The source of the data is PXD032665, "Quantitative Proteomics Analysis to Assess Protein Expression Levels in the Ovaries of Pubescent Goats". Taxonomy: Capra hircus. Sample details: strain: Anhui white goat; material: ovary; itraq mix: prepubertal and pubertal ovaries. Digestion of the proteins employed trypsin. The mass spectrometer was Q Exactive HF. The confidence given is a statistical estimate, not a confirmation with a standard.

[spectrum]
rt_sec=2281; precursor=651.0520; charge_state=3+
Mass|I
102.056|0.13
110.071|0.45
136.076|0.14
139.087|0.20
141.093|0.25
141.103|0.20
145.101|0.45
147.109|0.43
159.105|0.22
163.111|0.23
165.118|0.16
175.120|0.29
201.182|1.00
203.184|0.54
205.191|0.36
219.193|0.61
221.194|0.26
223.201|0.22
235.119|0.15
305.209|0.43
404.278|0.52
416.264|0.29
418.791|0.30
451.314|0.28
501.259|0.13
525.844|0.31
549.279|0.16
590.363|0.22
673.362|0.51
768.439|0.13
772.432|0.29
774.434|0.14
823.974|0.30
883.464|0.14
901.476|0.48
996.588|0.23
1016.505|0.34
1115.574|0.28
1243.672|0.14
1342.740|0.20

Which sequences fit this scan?
[iTRAQ8plex]-VK[iTRAQ8plex]VDEVGAEALGR
Posterior probability: 99%
Could also be: nothing close

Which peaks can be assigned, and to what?
imm(E) = 102.056; y1 = 175.120; b1 = 404.278; y4 = 416.264; b2^2+ = 418.791; b4^2+ = 525.844; y11-18^2+ = 549.279; b5^2+ = 590.363; y7 = 673.362; b9^2+ = 768.439; y8 = 772.432; y12^2+ = 774.434; y9-18 = 883.464; y9 = 901.476; y10 = 1016.505; y11 = 1115.574